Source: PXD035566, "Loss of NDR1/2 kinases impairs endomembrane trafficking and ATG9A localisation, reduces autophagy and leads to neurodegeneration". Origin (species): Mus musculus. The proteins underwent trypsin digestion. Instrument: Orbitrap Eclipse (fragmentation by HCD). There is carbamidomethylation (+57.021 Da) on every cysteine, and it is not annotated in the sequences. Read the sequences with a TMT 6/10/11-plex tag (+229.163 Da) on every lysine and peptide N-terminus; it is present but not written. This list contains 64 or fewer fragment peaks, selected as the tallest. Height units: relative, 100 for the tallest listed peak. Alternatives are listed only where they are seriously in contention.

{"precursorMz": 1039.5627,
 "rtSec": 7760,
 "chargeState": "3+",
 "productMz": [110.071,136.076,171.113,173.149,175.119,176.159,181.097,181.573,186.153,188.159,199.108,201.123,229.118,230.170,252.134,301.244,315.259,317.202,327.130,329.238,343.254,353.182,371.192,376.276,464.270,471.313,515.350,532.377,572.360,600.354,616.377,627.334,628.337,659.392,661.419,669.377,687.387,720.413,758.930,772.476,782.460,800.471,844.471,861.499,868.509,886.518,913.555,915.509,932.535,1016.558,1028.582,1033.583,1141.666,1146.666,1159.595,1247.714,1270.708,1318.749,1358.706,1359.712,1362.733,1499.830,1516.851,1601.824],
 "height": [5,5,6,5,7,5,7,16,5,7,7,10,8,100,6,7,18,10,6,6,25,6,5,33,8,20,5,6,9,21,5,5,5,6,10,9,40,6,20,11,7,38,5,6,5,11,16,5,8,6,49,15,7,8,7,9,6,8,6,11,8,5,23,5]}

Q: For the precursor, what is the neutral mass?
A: Mass (neutral) 3115.666 Da, computed as (m/z − 1.00728) × 3.

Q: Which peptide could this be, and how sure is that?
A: IQESLIDLEGSADPTATLTAAEERK
Confidence: 99%
Next best: none

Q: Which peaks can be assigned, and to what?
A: 171.11 is int. PT-CO, 181.10 is int. PT-H2O, 199.11 is int. PT, 201.12 is int. SL, 229.12 is int. ID, 230.17 is intact tag, 315.26 is a1, 343.25 is b1, 371.19 is int. PTAT, 376.28 is y1, 471.31 is b2, 515.35 is y2-NH3, 532.38 is y2, 572.36 is a3, 600.35 is b3, 659.39 is a4, 661.42 is y3, 669.38 is b4-H2O, 687.39 is b4, 758.93 is y12++, 772.48 is a5, 782.46 is b5-H2O, 800.47 is b5, 844.47 is y5-NH3, 861.50 is y5, 913.56 is b6, 915.51 is y6-NH3, 932.54 is y6, 1016.56 is y7-NH3, 1028.58 is b7, 1033.58 is y7, 1141.67 is b8, 1146.67 is y8, 1247.71 is y9, 1270.71 is b9, 1318.75 is y10, 1499.83 is y12-NH3, 1516.85 is y12

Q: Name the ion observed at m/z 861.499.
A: Assignment for m/z 861.499: y5, i.e. the last 5 residues (AEERK), charge 1+.

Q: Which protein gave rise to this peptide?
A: Syndetin (Vps50, Q8CI71), residues 679 to 703.